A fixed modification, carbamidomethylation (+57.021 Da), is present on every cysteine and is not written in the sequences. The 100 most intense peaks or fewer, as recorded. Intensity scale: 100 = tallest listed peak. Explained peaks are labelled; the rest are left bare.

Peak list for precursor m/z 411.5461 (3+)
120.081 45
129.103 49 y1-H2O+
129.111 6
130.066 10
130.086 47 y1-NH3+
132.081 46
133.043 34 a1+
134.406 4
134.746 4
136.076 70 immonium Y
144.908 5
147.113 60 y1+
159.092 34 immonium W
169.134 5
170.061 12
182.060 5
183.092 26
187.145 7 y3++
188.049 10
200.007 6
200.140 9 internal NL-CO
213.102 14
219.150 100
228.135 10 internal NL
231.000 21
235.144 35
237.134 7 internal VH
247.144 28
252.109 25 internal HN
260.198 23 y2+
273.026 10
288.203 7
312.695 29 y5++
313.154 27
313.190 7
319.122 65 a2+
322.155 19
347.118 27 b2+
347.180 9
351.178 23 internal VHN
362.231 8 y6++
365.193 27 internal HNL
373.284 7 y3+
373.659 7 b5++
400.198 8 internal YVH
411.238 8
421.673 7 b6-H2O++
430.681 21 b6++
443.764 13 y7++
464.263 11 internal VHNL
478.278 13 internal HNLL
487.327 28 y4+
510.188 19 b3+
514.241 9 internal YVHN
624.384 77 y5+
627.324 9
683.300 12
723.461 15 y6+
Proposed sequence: CWYVHNLLK (high)
Elemental formula: C58H85N15O13S
Cleavages seen: 7 of 8
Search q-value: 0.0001
Precursor neutral mass: 1231.616 Da

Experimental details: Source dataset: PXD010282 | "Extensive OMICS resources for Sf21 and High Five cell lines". Organisms in this study: Spodoptera frugiperda and Trichoplusia ni. Conditions of this sample: strain: High Five; material: cells; extract: tryptic peptides, high pH reversed-phase prefractionated; method: MaxQuant Andromeda peak list, HCD FTMS. Proteolytic enzyme: trypsin. Where isotope peaks gave a fragment's charge, it was converted to its singly charged m/z.